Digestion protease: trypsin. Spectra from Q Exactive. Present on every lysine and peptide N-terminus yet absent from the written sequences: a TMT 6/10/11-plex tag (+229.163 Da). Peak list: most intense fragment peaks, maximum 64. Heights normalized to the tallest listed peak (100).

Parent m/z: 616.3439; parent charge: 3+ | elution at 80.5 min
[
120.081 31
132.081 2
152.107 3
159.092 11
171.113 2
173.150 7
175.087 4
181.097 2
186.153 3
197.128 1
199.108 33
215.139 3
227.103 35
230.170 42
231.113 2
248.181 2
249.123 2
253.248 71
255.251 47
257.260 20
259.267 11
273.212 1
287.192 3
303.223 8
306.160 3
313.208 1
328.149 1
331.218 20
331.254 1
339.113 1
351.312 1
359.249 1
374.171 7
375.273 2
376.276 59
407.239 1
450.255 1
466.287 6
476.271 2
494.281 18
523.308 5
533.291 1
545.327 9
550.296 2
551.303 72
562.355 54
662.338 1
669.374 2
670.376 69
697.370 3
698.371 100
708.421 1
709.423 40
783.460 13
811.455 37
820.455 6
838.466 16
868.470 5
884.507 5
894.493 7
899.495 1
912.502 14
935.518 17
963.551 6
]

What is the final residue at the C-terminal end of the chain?
K, lysine.

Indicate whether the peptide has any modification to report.
No modifications to list.

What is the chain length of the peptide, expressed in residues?
It contains 11 residues.

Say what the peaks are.
120.08 is immonium F; 159.09 is immonium W; 171.11 is internal TP-28; 181.10 is internal TP-18; 197.13 is internal LT-18; 199.11 is internal TP; 215.14 is internal LT; 227.10 is internal PE; 230.17 is whole tag; 303.22 is a1; 328.15 is internal TPE; 331.22 is b1; 359.25 is y1-17; 374.17 is internal PEF; 376.28 is y1; 466.29 is a2; 476.27 is b2-18; 494.28 is b2; 523.31 is a3; 533.29 is b3-18; 545.33 is y2-17; 551.30 is b3; 562.36 is y2; 670.38 is a4; 698.37 is b4; 709.42 is y3; 783.46 is a5; 811.46 is b5; 820.46 is y4-18; 838.47 is y4; 884.51 is a6; 894.49 is b6-18; 912.50 is b6; 935.52 is y5

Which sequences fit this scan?
TYGFLTPEFWK
P(correct): 99%

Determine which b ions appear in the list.
b1, b2, b3, b4, b5 and b6.

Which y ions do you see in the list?
y1, y2, y3, y4 and y5.

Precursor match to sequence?
Taking 616.3430 as the calculated m/z, the error equals +1.5 ppm.